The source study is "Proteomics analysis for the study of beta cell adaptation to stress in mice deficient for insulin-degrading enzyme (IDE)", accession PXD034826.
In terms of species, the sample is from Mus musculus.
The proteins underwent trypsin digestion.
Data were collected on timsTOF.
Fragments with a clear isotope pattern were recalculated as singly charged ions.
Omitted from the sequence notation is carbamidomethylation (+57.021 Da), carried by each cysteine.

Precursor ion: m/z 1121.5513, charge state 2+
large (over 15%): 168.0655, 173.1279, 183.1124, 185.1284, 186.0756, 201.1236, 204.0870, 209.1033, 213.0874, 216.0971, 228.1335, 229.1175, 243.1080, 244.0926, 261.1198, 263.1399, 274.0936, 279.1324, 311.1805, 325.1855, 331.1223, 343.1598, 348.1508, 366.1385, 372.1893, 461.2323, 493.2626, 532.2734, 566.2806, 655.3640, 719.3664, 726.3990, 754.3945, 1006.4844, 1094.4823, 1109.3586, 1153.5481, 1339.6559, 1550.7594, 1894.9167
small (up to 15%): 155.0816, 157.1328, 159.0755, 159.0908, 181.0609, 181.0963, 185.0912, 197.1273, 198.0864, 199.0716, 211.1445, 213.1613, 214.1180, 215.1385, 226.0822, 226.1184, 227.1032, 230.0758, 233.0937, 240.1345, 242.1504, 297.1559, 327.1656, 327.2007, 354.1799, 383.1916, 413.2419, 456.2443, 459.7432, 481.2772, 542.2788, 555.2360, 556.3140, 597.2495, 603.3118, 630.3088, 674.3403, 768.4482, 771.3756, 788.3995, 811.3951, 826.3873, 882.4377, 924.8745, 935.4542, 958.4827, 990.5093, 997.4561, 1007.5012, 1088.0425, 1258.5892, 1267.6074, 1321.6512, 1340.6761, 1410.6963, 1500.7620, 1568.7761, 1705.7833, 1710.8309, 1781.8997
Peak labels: 261.1198: y2 +QN, 348.1508: y3 +S, 461.2323: y4 +L, 532.2734: y5 +A, 603.3118: y6 +A, 674.3403: y7 +A, 719.3664: b6, 935.4542: b8 +SE, 1006.4844: b9 +A, 1153.5481: b10 +F, 1339.6559: b12 +SV, 1410.6963: b13 +A, 1568.7761: b15 +SA, 1710.8309: b17 +AA, 1781.8997: b18 +A, 1894.9167: b19 +L, 243.1080: y2-H2O, 244.0926: y2-NH3, 331.1223: y3-NH3, 226.1184: b2-NH3, 788.3995: b7-H2O, 1321.6512: b12-H2O, 1550.7594: b15-H2O, 811.3951: b16-H2O^2, 882.4377: b18-H2O^2, 214.1180: int(AAA), 327.2007: int(AAAL)
First choice: KNFESLSEAFSVASAAAALSQN
Est. probability: 0.99
Mods: none
Molecular formula: C97H152N26O35
Monoisotopic mass: 2241.0913 Da
Mass error: -1.5 ppm
Backbone bonds with an ion: 12 of 21
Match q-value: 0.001
From protein: Dolichyl-diphosphooligosaccharide--protein glycosyltransferase subunit 2 (Rpn2, Q9DBG6)
Position in protein: 244-265
Taxon: Mus musculus
Termini: one end was not made by the enzyme